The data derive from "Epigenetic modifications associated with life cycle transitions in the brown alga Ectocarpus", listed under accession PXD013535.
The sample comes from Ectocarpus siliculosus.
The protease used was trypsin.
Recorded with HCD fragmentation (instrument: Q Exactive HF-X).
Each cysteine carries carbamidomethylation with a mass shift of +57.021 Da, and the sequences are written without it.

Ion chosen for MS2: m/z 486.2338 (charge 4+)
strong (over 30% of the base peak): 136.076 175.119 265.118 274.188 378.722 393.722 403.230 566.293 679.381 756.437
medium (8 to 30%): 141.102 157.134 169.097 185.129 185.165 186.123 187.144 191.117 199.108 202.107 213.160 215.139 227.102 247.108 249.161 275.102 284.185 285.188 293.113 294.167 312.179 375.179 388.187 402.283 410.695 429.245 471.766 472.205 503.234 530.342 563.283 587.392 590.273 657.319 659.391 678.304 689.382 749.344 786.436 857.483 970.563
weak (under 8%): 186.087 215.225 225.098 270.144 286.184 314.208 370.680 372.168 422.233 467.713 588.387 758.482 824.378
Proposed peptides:
#1 AFSHFFSLANAADNHHR | 90%
Formula: C87H120N28O24
Precursor error: +1.6 ppm
Share of listed intensity explained: 13%
Bonds covered: 10 of 16
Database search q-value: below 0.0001
Organism: Ectocarpus siliculosus
Neutral mass: 1940.906 Da
Residues the ladder does not order: A1-F5, F6-S7, N14-H15
Ions assigned:
m/z 175.12: y1
m/z 312.18: y2
m/z 563.28: y4
m/z 678.30: y5
m/z 749.34: y6
m/z 375.18: y6^2+
m/z 410.70: y7^2+
m/z 467.71: y8^2+
m/z 503.23: y9^2+
m/z 590.27: b5
m/z 824.38: b7
m/z 294.17: y2-18
m/z 191.12: a2